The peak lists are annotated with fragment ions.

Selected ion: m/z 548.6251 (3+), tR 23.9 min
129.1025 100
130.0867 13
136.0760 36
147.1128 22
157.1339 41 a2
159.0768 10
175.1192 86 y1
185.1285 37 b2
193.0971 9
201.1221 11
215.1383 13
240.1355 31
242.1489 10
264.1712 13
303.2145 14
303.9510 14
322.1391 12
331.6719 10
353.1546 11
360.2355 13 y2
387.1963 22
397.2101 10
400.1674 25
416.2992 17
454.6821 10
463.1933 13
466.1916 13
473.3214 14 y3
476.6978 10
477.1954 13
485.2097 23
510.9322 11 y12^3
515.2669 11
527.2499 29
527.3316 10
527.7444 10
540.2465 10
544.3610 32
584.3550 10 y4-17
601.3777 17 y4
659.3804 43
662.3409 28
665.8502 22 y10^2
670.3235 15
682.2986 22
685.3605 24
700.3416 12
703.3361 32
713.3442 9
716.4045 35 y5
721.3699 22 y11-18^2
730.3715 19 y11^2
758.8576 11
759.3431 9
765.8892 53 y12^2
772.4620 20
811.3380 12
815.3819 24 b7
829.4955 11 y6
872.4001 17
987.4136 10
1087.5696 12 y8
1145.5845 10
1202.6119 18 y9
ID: IAEKDEEIDQLK[Carbamidomethyl]R, probability 55%; else IAEK[Carbamidomethyl]DEEIDQLKR, probability 5%
Neutral mass: 1642.853 Da

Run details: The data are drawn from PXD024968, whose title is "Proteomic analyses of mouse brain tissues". The specimen is from Mus musculus. Proteins were digested with trypsin. Spectra were acquired by HCD fragmentation; the instrument was Q Exactive HF.